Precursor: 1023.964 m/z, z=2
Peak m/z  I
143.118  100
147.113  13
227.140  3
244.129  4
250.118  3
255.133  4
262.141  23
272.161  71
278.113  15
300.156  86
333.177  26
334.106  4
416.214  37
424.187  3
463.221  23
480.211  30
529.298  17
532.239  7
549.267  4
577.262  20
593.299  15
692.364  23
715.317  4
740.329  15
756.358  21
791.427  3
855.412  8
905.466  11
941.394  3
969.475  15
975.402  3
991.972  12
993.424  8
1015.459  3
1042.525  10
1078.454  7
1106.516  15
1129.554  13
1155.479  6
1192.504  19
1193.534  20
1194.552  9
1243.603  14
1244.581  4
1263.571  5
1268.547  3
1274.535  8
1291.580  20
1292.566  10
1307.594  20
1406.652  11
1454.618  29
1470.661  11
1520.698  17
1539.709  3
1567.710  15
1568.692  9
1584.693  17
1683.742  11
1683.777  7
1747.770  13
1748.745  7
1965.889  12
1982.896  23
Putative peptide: [+57.0215]-LEYNYNSHNVYIM[+15.9949]ADK - medium
Neutral mass: 2045.913 Da
Fragment annotation: 143.118 (a1), 300.156 (b2), 272.161 (a2), 416.214 (y4-CH4SO), 480.211 (y4), 1454.618 (b11), 333.177 (y3), 463.221 (b3), 692.364 (y6-CH4SO), 262.141 (y2), 756.358 (y6), 1307.594 (y11), 577.262 (b4), 1291.580 (b10), 1192.504 (b9), 529.298 (y5-CH4SO), 1584.693 (y13), 1106.516 (y9), 740.329 (b5), 1567.710 (b12), 278.113 (int. YN), 593.299 (y5), 969.475 (y8), 1243.603 (y11-CH4SO), 147.113 (y1), 1129.554 (y10-CH4SO), 1747.770 (y14), 905.466 (y8-CH4SO), 1470.661 (y12), 1042.525 (y9-CH4SO), 1274.535 (b10-NH3), 855.412 (y7), 1078.454 (b8), 1683.777 (y14-CH4SO), 1263.571 (a10), 549.267 (a4), 334.106 (int. M[+15.9949]AD), 244.129 (y2-H2O), 424.187 (int. YIM[+15.9949]), 791.427 (y7-CH4SO), 250.118 (int. YN-CO), 1015.459 (precursor-NH3^2+), 941.394 (b7)

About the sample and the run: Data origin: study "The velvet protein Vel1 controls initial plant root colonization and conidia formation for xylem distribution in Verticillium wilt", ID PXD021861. Species: Verticillium dahliae JR2. Sample details: strain: JR2; material: mycelium; medium: potato dextrose medium; time: 72 h growth; extract: GFP-Trap affinity pull-down. Digestion enzyme: trypsin. Spectrometer: Q Exactive HF. Fragment peaks have been charge-reduced to 1+ wherever their charge could be determined.